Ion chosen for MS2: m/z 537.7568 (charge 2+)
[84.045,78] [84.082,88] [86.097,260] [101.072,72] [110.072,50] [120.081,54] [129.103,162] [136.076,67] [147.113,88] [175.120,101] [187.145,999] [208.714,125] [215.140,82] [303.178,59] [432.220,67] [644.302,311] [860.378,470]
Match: TISEPDEQR (prob. 99%)
Formula: C43H71N13O19; Theoretical neutral mass: 1073.4989 Da; Share of listed intensity explained: 80%; Cleavages seen: 5 of 8; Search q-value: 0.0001; Source protein: Tight junction protein ZO-3 (TJP3, O95049); Location: 344-352; Precursor neutral mass: 1073.499 Da; Stretches of unproven order: T1-I2, S3-E4, P5-D6
Fragment matches:
m/z 84.045: E-H2O immonium
m/z 86.097: L/I immonium
m/z 101.072: Q immonium
m/z 175.120: y1
m/z 187.145: a2
m/z 215.140: b2
m/z 303.178: y2
m/z 432.220: y3
m/z 644.302: y5
m/z 860.378: y7

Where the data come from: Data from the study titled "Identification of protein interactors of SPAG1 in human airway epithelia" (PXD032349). Material from Homo sapiens was analysed. Digestion of the proteins employed trypsin. MS/MS on Q Exactive HF, fragmentation by HCD.